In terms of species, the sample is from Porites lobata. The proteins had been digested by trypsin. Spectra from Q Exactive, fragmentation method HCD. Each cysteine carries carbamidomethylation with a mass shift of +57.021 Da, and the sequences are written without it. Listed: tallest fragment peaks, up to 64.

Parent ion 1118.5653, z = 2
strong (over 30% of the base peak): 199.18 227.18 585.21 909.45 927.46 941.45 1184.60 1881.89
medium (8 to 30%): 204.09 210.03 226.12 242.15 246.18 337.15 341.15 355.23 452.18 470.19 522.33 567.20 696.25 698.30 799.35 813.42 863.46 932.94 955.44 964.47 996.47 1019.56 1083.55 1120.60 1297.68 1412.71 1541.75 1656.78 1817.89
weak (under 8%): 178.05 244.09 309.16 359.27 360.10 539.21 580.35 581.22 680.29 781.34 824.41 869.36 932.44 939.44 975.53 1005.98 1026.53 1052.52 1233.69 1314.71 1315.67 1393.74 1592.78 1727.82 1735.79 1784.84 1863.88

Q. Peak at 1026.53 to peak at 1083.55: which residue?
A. For a gap of 57.02, the match is glycine (G), with residue mass 57.02.

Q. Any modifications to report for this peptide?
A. Yes - oxidation on M17.

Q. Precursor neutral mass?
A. A neutral mass of 2235.116 Da follows from (m/z − 1.00728) × 2.

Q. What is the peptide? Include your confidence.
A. ILQPGADEDITGVNGSM(+15.99)YLVK [firm]

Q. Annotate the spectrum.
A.
a(2)+: 199.18
internal-QP: 226.12
b(2)+: 227.18
internal-LQ: 242.15
internal-GAD: 244.09
y(2)+: 246.18
internal-PGAD: 341.15
b(3)+: 355.23
y(3)+: 359.27
internal-DED: 360.10
internal-PGADE: 470.19
y(4)+: 522.33
b(6)+: 580.35
internal-PGADED: 585.21
y(7)+: 813.42
b(8)+: 824.41
y(8)-CH4SO+: 863.46
y(8)-H2O+: 909.45
y(8)+: 927.46
y(18)-H2O++: 932.44
y(18)-NH3++: 932.94
b(9)+: 939.44
y(18)++: 941.45
y(19)-H2O++: 996.47
y(10)-CH4SO+: 1019.56
y(9)+: 1026.53
b(10)+: 1052.52
y(10)+: 1083.55
y(11)-CH4SO+: 1120.60
y(11)+: 1184.60
y(12)-CH4SO+: 1233.69
y(12)+: 1297.68
y(13)+: 1412.71
y(14)+: 1541.75
y(15)-CH4SO+: 1592.78
y(15)+: 1656.78
y(16)+: 1727.82
y(17)+: 1784.84
y(18)-CH4SO+: 1817.89
y(18)-H2O+: 1863.88
y(18)+: 1881.89

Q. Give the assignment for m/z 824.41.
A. The peak at m/z 824.41 is assigned to b(8)+, which represents the first 8 residues (ILQPGADE), charge 1+.

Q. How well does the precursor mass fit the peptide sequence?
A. The theoretical value, m/z 1118.5619, yields a relative error of +3.0 ppm.

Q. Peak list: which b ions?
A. b2, b3, b6, b8, b9 and b10.